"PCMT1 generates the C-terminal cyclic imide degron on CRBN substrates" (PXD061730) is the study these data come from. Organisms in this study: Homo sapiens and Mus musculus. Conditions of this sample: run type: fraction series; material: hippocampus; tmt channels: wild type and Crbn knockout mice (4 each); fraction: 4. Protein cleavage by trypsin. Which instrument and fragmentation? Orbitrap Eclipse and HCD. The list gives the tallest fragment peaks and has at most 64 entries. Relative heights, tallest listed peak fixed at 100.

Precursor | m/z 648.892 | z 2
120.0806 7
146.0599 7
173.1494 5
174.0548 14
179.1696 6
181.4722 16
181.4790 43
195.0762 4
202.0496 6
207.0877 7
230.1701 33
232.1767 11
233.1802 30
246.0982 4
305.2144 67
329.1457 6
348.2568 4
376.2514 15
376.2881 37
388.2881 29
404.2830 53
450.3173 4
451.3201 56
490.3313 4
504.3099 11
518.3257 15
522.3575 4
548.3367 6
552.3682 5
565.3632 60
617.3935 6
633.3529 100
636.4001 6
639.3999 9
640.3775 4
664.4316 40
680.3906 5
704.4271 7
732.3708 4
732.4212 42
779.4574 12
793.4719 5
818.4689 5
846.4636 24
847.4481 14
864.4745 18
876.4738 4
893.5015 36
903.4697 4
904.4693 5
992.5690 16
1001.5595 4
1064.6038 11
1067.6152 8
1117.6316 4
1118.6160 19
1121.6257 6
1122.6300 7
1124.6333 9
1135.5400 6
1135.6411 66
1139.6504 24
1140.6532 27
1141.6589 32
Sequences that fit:
1) (+304.21)-AQIN(+0.98)GGK(+304.21) | high
Calculated monoisotopic mass: 1295.7694 Da | Share of listed intensity explained: 28% | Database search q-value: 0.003 | Species: Mus musculus | Observed mass: 1295.769 Da | Residues whose order the peaks leave open: none
Matched peaks: cleaved tag = 305.2144, y3 = 565.3632, y1 = 451.3201, b4 = 732.4212, b6 = 846.4636, b1 = 376.2514, b2 = 504.3099, a4 = 704.4271, y3-NH3 = 548.3367, b3 = 617.3935, y4 = 680.3906, y5 = 793.4719, a6 = 818.4689, a1 = 348.2568, y2-H2O = 490.3313, precursor-NH3++ = 640.3775